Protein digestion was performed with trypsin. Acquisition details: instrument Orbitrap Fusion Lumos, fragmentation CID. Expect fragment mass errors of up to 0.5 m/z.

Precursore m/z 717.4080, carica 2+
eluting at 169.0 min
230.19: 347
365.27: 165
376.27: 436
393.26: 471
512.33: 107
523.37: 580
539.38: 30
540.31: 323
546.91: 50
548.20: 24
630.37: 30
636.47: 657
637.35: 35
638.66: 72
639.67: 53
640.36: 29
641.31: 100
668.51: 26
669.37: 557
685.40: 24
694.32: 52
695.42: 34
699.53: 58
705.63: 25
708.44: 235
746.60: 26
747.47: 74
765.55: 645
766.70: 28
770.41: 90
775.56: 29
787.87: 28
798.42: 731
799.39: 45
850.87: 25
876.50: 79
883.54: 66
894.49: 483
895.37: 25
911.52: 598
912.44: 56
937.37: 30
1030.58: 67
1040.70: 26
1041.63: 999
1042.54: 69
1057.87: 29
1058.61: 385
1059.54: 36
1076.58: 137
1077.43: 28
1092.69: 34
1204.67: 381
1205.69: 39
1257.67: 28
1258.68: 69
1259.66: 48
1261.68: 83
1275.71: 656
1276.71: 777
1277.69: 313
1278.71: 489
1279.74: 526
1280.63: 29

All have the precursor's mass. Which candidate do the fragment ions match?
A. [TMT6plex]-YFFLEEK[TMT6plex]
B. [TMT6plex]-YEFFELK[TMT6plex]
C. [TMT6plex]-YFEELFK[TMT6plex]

Option: C; peptide: [TMT6plex]-YFEELFK[TMT6plex].

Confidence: 99%
Annotation: 365.27 a1 | 376.27 y1 | 393.26 b1 | 512.33 a2 | 523.37 y2 | 540.31 b2 | 636.47 y3 | 637.35 y3 M+1 | 641.31 a3 | 669.37 b3 | 708.44 prec-H2O++ | 747.47 y4-H2O | 765.55 y4 | 766.70 y4 M+1 | 770.41 a4 | 798.42 b4 | 799.39 b4 M+1 | 876.50 y5-H2O | 883.54 a5 | 894.49 y5 | 895.37 y5 M+1 | 911.52 b5 | 912.44 b5 M+1 | 1030.58 a6 | 1040.70 b6-H2O | 1041.63 y6 | 1042.54 y6 M+1 | 1058.61 b6 | 1059.54 b6 M+1